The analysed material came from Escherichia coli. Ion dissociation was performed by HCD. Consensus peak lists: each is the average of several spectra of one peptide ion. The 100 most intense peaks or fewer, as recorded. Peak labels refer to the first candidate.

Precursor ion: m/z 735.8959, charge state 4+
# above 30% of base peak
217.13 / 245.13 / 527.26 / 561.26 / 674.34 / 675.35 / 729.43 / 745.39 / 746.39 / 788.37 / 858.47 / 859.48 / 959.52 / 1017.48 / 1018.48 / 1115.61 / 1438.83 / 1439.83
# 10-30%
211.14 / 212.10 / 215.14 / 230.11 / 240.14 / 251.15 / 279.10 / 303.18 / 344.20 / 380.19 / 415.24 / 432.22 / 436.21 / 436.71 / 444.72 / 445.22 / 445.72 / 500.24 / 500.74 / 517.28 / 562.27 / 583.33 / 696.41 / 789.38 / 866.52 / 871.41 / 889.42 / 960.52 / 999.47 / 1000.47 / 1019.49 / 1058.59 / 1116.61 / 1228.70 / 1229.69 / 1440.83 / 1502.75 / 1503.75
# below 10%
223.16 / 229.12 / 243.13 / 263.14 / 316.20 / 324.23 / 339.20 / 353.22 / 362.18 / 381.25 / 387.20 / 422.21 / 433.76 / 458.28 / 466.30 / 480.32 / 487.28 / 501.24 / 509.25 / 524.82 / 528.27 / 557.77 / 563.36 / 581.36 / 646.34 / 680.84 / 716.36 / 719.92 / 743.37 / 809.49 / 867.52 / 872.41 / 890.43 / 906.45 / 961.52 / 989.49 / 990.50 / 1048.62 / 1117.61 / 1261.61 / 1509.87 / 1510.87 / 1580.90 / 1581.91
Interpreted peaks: 211.14: internal PI | 212.10: internal TQ-H2O | 215.14: internal TL | 217.13: internal PF-CO | 223.16: a2 | 230.11: internal TQ | 240.14: internal AAP | 243.13: internal LE | 245.13: internal PF | 251.15: b2 | 303.18: y2 | 324.23: internal PIL | 339.20: internal VAAP | 344.20: internal PFV | 353.22: internal AAPI | 362.18: b3-H2O | 380.19: b3 | 381.25: internal PILG | 415.24: internal PFVA | 432.22: y3 | 436.21: b7-H2O++ | 436.71: b7-H2O++ isotope | 445.22: b7++ | 445.72: b7++ isotope | 480.32: internal PILGV | 500.24: b8-H2O++ | 500.74: b8-H2O++ isotope | 501.24: b8-H2O++ 2nd isotope | 509.25: b8++ | 527.26: b4 | 528.27: b4 isotope | 557.77: b9++ | 561.26: y4 | 562.27: y4 isotope | 581.36: internal PILGVT | 583.33: internal PFVAAP | 680.84: b11++ | 716.36: b12++ | 719.92: y13++ | 743.37: b13-NH3++ | 745.39: y6 | 746.39: y6 isotope | 788.37: b6 | 789.38: b6 isotope | 858.47: y7 | 859.48: y7 isotope | 871.41: b7-H2O | 872.41: b7-H2O isotope | 889.42: b7 | 890.43: b7 isotope | 959.52: y8 | 960.52: y8 isotope | 961.52: y8 2nd isotope | 989.49: a8 | 990.50: a8 isotope | 999.47: b8-H2O | 1000.47: b8-H2O isotope | 1017.48: b8 | 1018.48: b8 isotope | 1019.49: b8 2nd isotope | 1058.59: y9 | 1115.61: y10 | 1116.61: y10 isotope | 1117.61: y10 2nd isotope | 1228.70: y11 | 1229.69: y11 isotope | 1261.61: b10 | 1438.83: y13 | 1439.83: y13 isotope | 1440.83: y13 2nd isotope | 1502.75: b13 | 1503.75: b13 isotope | 1509.87: y14 | 1510.87: y14 isotope | 1580.90: y15 | 1581.91: y15 isotope
Match: HLEFFNTQPFVAAPILGVTLALEEQR
Confidence: very high, 99%
Calculated mass: 2939.5545 Da
Matched intensity: 80%
Backbone bonds with an ion: 20 of 25
Protein match: PTS system mannose-specific EIID component (manZ, P69805)
Location: 68-93
Taxon: Escherichia coli
Order taken from the database: H1-L2, F5-N6, P14-I15, A21-L22, Q25-R26